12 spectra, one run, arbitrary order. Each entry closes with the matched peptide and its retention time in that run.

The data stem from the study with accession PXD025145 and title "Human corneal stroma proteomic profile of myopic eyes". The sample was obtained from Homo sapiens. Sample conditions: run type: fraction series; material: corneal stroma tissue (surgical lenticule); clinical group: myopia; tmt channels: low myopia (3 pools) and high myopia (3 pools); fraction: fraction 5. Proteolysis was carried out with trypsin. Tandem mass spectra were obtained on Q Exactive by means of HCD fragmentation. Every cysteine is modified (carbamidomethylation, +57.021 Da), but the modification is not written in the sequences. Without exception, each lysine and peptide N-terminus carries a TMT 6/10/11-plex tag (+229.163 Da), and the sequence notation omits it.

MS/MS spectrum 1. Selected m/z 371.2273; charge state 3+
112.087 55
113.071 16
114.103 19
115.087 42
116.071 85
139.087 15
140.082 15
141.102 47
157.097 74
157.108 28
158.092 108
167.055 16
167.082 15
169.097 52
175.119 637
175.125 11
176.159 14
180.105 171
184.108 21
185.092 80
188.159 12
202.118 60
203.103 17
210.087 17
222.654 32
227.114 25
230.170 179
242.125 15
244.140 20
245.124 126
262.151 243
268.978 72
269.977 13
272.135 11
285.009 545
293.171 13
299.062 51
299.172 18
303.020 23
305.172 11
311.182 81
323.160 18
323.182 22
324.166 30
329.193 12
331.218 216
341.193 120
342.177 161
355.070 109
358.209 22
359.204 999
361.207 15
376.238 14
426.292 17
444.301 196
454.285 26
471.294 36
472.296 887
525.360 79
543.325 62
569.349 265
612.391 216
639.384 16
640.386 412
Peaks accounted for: 112.087 = Imm-R-NH3, 141.102 = internal PA-CO, 157.097 = internal PS-CO, 157.108 = y1-H2O, 158.092 = y1-NH3, 167.082 = internal PS-H2O, 169.097 = internal PA, 175.119 = y1, 180.105 = y3++, 185.092 = internal PS, 230.170 = intact tag, 244.140 = y2-H2O, 245.124 = y2-NH3, 262.151 = y2, 331.218 = a1, 341.193 = y3-H2O, 342.177 = y3-NH3, 359.204 = y3, 444.301 = a2, 454.285 = b2-H2O, 472.296 = b2, 543.325 = y5, 569.349 = b3, 612.391 = a4, 640.386 = b4
Call: EIPAIPSR
ID confidence: 0.98
RT (min): 40.4

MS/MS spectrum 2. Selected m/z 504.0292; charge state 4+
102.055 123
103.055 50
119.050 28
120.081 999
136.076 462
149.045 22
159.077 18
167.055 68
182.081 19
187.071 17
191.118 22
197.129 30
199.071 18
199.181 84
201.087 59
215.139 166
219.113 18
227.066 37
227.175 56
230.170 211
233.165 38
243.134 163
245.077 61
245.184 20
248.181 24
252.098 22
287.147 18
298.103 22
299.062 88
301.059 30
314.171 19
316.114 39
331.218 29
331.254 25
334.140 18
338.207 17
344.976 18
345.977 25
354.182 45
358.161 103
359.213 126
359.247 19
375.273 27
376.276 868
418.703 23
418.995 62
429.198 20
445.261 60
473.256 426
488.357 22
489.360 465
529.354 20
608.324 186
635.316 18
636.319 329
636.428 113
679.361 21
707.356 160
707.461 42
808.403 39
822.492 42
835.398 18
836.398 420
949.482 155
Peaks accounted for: 102.055 = Imm-E, 120.081 = Imm-F, 136.076 = Imm-Y, 159.077 = internal DA-CO, 187.071 = internal DA, 191.118 = internal AF-CO, 199.181 = internal LL-CO, 201.087 = internal AE, 215.139 = internal EL-CO, 219.113 = internal AF, 227.066 = internal ED-H2O, 227.175 = internal LL, 230.170 = intact tag, 243.134 = internal EL, 245.077 = internal ED, 245.184 = y2++, 298.103 = internal EDA-H2O, 314.171 = internal AEL, 316.114 = internal EDA, 331.218 = a1, 334.140 = internal DAF, 358.161 = internal LED, 359.213 = b1, 359.247 = y1-NH3, 376.276 = y1, 429.198 = internal LEDA, 445.261 = a2, 473.256 = b2, 489.360 = y2, 608.324 = a3, 636.319 = b3, 636.428 = y3, 679.361 = a4, 707.356 = b4, 707.461 = y4, 808.403 = a5, 822.492 = y5, 836.398 = b5, 949.482 = b6
Call: ENYAELLEDAFLK
ID confidence: 0.99
RT (min): 83.8

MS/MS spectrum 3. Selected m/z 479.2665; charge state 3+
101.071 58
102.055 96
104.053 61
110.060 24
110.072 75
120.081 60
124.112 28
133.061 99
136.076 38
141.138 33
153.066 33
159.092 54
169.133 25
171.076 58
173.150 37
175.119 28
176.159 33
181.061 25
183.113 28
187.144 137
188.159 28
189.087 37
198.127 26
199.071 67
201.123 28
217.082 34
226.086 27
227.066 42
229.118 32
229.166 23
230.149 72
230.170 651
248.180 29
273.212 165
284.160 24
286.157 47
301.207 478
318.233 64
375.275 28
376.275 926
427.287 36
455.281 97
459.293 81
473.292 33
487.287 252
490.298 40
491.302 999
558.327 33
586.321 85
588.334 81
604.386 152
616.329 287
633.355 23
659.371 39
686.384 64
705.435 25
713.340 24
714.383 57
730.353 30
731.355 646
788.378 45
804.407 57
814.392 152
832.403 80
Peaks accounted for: 102.055 = Imm-E, 159.092 = Imm-W, 189.087 = internal DT-CO, 199.071 = internal DT-H2O, 201.123 = internal LD-CO, 217.082 = internal DT, 229.118 = internal LD, 230.170 = intact tag, 273.212 = a1, 301.207 = b1, 376.275 = y1, 459.293 = a2, 473.292 = y2-H2O, 487.287 = b2, 491.302 = y2, 588.334 = a3, 604.386 = y3, 616.329 = b3, 705.435 = y4, 713.340 = b4-H2O, 731.355 = b4, 804.407 = a5, 814.392 = b5-H2O, 832.403 = b5
Call: AWEDTLDK
ID confidence: 0.99
RT (min): 52.6

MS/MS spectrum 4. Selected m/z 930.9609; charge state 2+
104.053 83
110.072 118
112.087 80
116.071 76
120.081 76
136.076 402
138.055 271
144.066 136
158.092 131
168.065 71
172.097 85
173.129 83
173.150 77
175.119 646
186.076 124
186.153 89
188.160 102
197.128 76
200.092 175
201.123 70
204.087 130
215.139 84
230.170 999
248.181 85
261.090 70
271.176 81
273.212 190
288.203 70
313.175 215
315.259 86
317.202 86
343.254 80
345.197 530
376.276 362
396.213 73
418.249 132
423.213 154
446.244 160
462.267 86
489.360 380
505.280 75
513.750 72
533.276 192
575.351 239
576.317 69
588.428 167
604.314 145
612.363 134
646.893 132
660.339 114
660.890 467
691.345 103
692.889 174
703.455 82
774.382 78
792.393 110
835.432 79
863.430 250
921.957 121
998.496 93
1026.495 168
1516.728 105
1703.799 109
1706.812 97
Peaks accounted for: 104.053 = Imm-M, 112.087 = Imm-R-NH3, 136.076 = Imm-Y, 158.092 = y1-NH3, 173.129 = internal LS-CO, 175.119 = y1, 201.123 = internal LS, 230.170 = intact tag, 261.090 = internal ME, 271.176 = y2-NH3, 288.203 = y2, 317.202 = a1, 345.197 = b1, 418.249 = a2, 446.244 = b2, 462.267 = y4, 505.280 = a3, 533.276 = b3, 575.351 = y5, 576.317 = a4, 604.314 = b4, 691.345 = b5, 774.382 = b6-H2O, 792.393 = b6, 835.432 = y7, 863.430 = b7, 921.957 = prec-H2O++, 998.496 = y8, 1026.495 = b8, 1516.728 = y14
Call: DTSASTAYMELSSLR
ID confidence: 0.99
RT (min): 64.6

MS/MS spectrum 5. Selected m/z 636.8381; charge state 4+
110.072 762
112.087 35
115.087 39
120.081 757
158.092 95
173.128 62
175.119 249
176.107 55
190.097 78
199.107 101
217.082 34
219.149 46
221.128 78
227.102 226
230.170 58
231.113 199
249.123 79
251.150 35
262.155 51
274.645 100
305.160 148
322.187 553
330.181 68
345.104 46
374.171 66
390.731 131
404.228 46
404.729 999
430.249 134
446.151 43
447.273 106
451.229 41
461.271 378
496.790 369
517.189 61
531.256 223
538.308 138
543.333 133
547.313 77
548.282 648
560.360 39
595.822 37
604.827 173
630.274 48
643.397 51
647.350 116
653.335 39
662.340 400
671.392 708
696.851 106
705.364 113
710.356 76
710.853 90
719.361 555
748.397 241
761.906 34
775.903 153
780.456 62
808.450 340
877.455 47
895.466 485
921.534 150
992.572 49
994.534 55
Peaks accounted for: 110.072 = Imm-H, 112.087 = Imm-R-NH3, 120.081 = Imm-F, 158.092 = y1-NH3, 175.119 = y1, 199.107 = internal PE-CO, 217.082 = internal TD, 221.128 = internal FT-CO, 227.102 = internal PE, 230.170 = intact tag, 231.113 = internal FT-H2O, 249.123 = internal FT, 251.150 = internal HI, 274.645 = y4++, 305.160 = y2-NH3, 322.187 = y2, 345.104 = internal DDN, 374.171 = internal PEF, 404.729 = b5++, 430.249 = b2, 446.151 = internal TDDN, 451.229 = y3, 461.271 = b6++, 496.790 = b7++, 531.256 = y4-NH3, 538.308 = b8-H2O++, 543.333 = b3, 547.313 = b8++, 548.282 = y4, 595.822 = b9-H2O++, 604.827 = b9++, 643.397 = a4, 647.350 = y5, 653.335 = b10-H2O++, 662.340 = b10++, 671.392 = b4, 710.356 = b11-H2O++, 710.853 = b11-NH3++, 719.361 = b11++, 748.397 = y6, 775.903 = b12++, 780.456 = a5, 808.450 = b5, 877.455 = y7-H2O, 895.466 = y7, 921.534 = b6, 992.572 = b7, 994.534 = y8
Call: AELQHIATDDNLVFTVPEFR
ID confidence: 0.99
RT (min): 77.5

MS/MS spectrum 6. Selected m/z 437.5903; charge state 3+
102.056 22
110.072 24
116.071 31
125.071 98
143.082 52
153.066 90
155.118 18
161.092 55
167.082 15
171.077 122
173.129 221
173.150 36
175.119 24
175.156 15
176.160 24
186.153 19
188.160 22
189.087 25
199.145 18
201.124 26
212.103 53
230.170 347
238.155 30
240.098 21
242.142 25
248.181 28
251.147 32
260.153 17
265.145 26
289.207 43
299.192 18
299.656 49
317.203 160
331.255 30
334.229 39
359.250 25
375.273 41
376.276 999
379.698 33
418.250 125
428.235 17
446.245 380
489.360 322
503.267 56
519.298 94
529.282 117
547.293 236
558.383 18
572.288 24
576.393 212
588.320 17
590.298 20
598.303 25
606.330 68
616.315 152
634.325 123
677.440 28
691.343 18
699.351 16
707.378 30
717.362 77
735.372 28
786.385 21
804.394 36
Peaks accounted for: 102.056 = Imm-E, 161.092 = internal TS-CO, 171.077 = internal TS-H2O, 173.129 = internal SL-CO, 189.087 = internal TS, 201.124 = internal SL, 230.170 = intact tag, 289.207 = a1, 317.203 = b1, 359.250 = y1-NH3, 376.276 = y1, 418.250 = a2, 428.235 = b2-H2O, 446.245 = b2, 489.360 = y2, 519.298 = a3, 529.282 = b3-H2O, 547.293 = b3, 558.383 = y3-H2O, 576.393 = y3, 606.330 = a4, 616.315 = b4-H2O, 634.325 = b4, 677.440 = y4, 707.378 = a5, 717.362 = b5-H2O, 735.372 = b5, 804.394 = b6-H2O
Call: SETSTSLK
ID confidence: 0.99
RT (min): 21.3

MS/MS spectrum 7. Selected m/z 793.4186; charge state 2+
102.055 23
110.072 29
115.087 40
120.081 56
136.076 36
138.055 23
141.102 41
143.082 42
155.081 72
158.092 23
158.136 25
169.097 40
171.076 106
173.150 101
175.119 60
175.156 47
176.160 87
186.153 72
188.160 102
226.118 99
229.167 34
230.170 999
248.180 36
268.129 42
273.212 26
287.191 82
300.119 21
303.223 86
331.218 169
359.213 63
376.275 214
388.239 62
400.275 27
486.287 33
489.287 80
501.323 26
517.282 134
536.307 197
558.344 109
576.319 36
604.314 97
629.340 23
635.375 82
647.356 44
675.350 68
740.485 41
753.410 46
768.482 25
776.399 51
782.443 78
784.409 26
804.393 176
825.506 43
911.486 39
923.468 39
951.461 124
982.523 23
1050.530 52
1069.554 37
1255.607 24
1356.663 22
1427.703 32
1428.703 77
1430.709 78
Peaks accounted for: 102.055 = Imm-E, 120.081 = Imm-F, 230.170 = intact tag, 303.223 = a1, 331.218 = b1, 376.275 = y1, 388.239 = b2, 489.287 = a3, 517.282 = b3, 536.307 = y2, 576.319 = a4, 604.314 = b4, 635.375 = y3, 647.356 = a5, 675.350 = b5, 776.399 = a6, 782.443 = y4, 784.409 = prec-H2O++, 804.393 = b6, 911.486 = y5, 923.468 = a7, 951.461 = b7, 982.523 = y6, 1050.530 = b8, 1069.554 = y7
Call: TGESAEFVCK
ID confidence: 0.99
RT (min): 37.7

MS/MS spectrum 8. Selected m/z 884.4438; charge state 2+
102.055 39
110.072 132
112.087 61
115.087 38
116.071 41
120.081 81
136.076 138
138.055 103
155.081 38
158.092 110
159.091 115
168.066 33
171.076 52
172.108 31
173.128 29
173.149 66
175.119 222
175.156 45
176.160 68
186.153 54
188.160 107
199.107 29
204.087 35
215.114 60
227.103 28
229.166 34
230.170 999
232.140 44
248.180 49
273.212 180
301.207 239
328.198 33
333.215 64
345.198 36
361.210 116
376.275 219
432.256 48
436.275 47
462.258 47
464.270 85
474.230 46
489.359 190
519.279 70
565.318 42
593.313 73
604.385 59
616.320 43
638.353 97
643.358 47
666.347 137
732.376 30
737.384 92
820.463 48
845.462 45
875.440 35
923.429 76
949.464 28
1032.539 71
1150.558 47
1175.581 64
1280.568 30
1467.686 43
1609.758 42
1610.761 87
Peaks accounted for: 102.055 = Imm-E, 112.087 = Imm-R-NH3, 136.076 = Imm-Y, 158.092 = y1-NH3, 159.091 = Imm-W, 175.119 = y1, 215.114 = y2-NH3, 230.170 = intact tag, 232.140 = y2, 273.212 = a1, 301.207 = b1, 328.198 = y3-NH3, 432.256 = y4, 436.275 = a2, 464.270 = b2, 565.318 = a3, 593.313 = b3, 732.376 = y7, 845.462 = y8, 875.440 = prec-H2O++, 923.429 = b7, 1150.558 = b10, 1175.581 = y12, 1467.686 = y14
Call: AYEGGSELGGWSLGR
ID confidence: 0.99
RT (min): 60.6

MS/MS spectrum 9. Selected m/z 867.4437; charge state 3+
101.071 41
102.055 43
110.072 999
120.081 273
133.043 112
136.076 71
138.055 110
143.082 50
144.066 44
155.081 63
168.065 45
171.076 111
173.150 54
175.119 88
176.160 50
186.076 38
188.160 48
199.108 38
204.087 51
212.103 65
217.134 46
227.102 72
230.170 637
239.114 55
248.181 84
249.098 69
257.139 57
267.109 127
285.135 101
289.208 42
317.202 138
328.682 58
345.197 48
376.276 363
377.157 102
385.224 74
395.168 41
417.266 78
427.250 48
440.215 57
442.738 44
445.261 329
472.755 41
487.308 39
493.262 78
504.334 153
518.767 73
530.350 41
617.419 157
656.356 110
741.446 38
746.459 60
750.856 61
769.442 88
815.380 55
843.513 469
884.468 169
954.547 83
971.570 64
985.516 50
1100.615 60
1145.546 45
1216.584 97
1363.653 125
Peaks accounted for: 101.071 = Imm-Q, 102.055 = Imm-E, 110.072 = Imm-H, 120.081 = Imm-F, 133.043 = Imm-C(cam), 199.108 = internal PE-CO, 212.103 = internal PN, 227.102 = internal PE, 230.170 = intact tag, 239.114 = internal HE-CO, 249.098 = internal HE-H2O, 257.139 = internal FH-CO, 267.109 = internal HE, 285.135 = internal FH, 289.208 = a1, 317.202 = b1, 376.276 = y1, 377.157 = internal HEQ-H2O, 395.168 = internal HEQ, 417.266 = a2, 427.250 = b2-H2O, 440.215 = internal PNLD, 445.261 = b2, 487.308 = y2-NH3, 504.334 = y2, 617.419 = y3, 656.356 = b4, 741.446 = a5, 746.459 = y4, 750.856 = b11++, 769.442 = b5, 815.380 = b12++, 843.513 = y5, 884.468 = b6, 954.547 = y6-NH3, 971.570 = y6, 985.516 = b7, 1100.615 = y7, 1145.546 = b8, 1216.584 = b9, 1363.653 = b10
Call: SQPNLDTCAFHEQPELQK
ID confidence: 0.99
RT (min): 47.7

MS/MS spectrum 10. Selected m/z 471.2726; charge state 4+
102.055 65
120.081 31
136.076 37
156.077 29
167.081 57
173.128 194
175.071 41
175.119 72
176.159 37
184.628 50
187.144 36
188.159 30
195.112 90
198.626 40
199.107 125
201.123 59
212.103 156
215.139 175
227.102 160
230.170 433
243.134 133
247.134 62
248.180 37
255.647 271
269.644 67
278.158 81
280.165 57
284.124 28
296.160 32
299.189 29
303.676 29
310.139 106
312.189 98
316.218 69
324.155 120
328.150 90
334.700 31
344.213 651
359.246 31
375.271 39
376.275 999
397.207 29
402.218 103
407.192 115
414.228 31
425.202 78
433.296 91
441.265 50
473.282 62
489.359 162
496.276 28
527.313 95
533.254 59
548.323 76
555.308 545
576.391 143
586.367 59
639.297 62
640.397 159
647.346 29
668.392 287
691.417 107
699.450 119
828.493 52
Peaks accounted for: 102.055 = Imm-E, 173.128 = internal TV-CO, 195.112 = internal PP, 199.107 = internal PE-CO, 201.123 = internal TV, 212.103 = internal PN, 227.102 = internal PE, 230.170 = intact tag, 310.139 = internal PET-H2O, 316.218 = a1, 324.155 = internal PPE, 328.150 = internal PET, 344.213 = b1, 359.246 = y1-NH3, 376.275 = y1, 425.202 = internal PPET, 441.265 = b2, 489.359 = y2, 527.313 = a3, 555.308 = b3, 576.391 = y3, 639.297 = internal PPETVD, 640.397 = a4, 668.392 = b4, 691.417 = y4
Call: NPNLPPETVDSLK
ID confidence: 0.99
RT (min): 53.0

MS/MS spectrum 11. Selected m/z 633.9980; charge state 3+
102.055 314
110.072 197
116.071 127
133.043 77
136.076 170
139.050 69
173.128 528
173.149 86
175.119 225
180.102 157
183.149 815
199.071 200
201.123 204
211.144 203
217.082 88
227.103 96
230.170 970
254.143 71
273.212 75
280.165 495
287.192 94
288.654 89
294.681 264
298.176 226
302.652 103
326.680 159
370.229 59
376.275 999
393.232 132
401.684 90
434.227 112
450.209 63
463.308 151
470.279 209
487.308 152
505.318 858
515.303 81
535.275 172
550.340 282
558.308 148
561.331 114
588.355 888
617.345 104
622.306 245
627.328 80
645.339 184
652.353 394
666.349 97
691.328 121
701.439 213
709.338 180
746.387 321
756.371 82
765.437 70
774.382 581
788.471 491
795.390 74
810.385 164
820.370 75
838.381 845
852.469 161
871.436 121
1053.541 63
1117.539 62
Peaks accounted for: 102.055 = Imm-E, 230.170 = intact tag, 280.165 = internal PIS-H2O, 287.192 = b1, 294.681 = y3-CH4SO++, 298.176 = internal PIS, 326.680 = y3++, 370.229 = b2-CH4SO, 376.275 = y1, 434.227 = b2, 487.308 = y2-H2O, 505.318 = y2, 535.275 = b3, 558.308 = b4-CH4SO, 588.355 = y3-CH4SO, 622.306 = b4, 645.339 = b5-CH4SO, 652.353 = y3, 691.328 = b5-H2O, 701.439 = y4-CH4SO, 709.338 = b5, 765.437 = y4, 774.382 = b6-CH4SO, 788.471 = y5-CH4SO, 810.385 = a6, 820.370 = b6-H2O, 838.381 = b6, 852.469 = y5, 871.436 = b7-CH4SO, 1117.539 = b9-H2O
Call: GM(+15.99)TSSEPISIM(+15.99)EK
ID confidence: 0.99
RT (min): 38.4

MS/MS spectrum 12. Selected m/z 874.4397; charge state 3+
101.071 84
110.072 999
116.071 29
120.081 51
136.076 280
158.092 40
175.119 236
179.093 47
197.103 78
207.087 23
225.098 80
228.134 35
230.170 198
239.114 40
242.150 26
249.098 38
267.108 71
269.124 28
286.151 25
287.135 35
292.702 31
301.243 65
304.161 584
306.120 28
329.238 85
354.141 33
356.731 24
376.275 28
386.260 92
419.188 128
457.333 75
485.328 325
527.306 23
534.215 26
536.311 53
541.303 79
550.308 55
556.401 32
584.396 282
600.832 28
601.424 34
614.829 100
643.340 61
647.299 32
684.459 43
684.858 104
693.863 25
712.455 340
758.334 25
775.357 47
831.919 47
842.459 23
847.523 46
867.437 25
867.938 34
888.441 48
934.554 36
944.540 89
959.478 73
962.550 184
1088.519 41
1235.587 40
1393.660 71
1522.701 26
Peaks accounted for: 101.071 = Imm-Q, 110.072 = Imm-H, 120.081 = Imm-F, 136.076 = Imm-Y, 158.092 = y1-NH3, 175.119 = y1, 197.103 = internal SH-CO, 207.087 = internal SH-H2O, 225.098 = internal SH, 228.134 = internal VQ, 230.170 = intact tag, 239.114 = internal HE-CO, 242.150 = internal IQ, 249.098 = internal HE-H2O, 267.108 = internal HE, 286.151 = y2-H2O, 287.135 = y2-NH3, 301.243 = a1, 304.161 = y2, 329.238 = b1, 354.141 = internal SHE, 386.260 = b2, 419.188 = y3, 457.333 = a3, 485.328 = b3, 534.215 = y4, 541.303 = b8-H2O++, 550.308 = b8++, 556.401 = a4, 584.396 = b4, 614.829 = b9++, 643.340 = b10++, 647.299 = y5, 684.459 = a5, 684.858 = b11-H2O++, 693.863 = b11++, 712.455 = b5, 758.334 = y6-NH3, 775.357 = y6, 831.919 = b13++, 867.437 = b14++, 867.938 = b14++ iso1, 888.441 = y7, 934.554 = a7, 944.540 = b7-H2O, 959.478 = y8, 962.550 = b7, 1088.519 = y9, 1235.587 = y10, 1393.660 = y12, 1522.701 = y13
Call: VGVVQYSHEGTFEAIQLDDER
ID confidence: 0.99
RT (min): 61.8